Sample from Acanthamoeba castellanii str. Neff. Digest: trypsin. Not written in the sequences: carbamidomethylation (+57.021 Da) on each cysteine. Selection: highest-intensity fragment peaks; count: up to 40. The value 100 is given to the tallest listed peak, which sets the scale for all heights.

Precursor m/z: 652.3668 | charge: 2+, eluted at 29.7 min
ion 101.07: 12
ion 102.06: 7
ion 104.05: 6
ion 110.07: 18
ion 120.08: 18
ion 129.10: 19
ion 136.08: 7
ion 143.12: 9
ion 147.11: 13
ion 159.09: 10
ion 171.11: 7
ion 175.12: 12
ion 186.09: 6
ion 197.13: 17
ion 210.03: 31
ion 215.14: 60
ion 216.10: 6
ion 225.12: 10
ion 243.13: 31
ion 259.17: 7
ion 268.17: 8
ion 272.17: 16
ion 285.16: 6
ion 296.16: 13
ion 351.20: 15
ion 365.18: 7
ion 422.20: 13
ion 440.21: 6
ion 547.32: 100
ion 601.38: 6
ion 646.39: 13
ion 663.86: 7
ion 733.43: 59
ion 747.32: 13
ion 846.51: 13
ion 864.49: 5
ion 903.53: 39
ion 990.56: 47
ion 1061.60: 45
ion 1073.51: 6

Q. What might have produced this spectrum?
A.
1. ELASGLSVPVGFK | 99%

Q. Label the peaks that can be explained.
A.
a1	102.06
immonium F	120.08
y1-H2O	129.10
internal GL-CO	143.12
y1	147.11
internal GL	171.11
internal VP	197.13
a2	215.14
internal ASG	216.10
b2-H2O	225.12
b2	243.13
b3-H2O	296.16
y3	351.20
b5-H2O	440.21
y5	547.32
y6	646.39
y7	733.43
y8	846.51
y9	903.53
y10	990.56
y11	1061.60

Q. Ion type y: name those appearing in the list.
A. y1, y3, y5, y6, y7, y8, y9, y10 and y11.